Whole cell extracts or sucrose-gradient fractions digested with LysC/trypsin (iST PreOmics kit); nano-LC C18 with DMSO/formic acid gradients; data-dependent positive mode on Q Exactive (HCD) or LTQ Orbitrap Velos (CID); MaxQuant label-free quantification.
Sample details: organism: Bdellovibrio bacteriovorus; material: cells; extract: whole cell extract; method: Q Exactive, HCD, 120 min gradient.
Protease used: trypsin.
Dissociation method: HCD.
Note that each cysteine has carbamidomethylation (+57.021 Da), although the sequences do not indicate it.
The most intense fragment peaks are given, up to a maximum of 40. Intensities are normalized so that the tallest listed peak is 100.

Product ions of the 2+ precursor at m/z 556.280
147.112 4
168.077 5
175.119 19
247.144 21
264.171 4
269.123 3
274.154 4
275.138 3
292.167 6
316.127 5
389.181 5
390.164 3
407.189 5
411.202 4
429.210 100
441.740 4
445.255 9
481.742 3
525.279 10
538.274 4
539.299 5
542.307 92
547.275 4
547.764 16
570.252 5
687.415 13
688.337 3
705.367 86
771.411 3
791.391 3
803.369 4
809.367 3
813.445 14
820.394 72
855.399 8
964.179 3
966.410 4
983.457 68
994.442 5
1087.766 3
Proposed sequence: KYDYPGNVR (confidence 0.99)
PTMs: none
Matched intensity: 66%
Backbone bonds with an ion: 6 of 8
Measured neutral mass: 1110.545 Da
Order not shown by the fragments: G6-V8
Peak labels:
y(1) 175.119
y(4) 445.255
y(5) 542.307
y(6) 705.367
y(7) 820.394
y(8) 983.457
b(2) 292.167
b(3) 407.189
b(4) 570.252
y(5)-NH3 525.279
y(6)-NH3 688.337
y(7)-NH3 803.369
b(2)-H2O 274.154
b(2)-NH3 275.138
b(3)-H2O 389.181
b(3)-NH3 390.164
a(2) 264.171
precursor-H2O(2+) 547.275
precursor-NH3(2+) 547.764
int PGN 269.123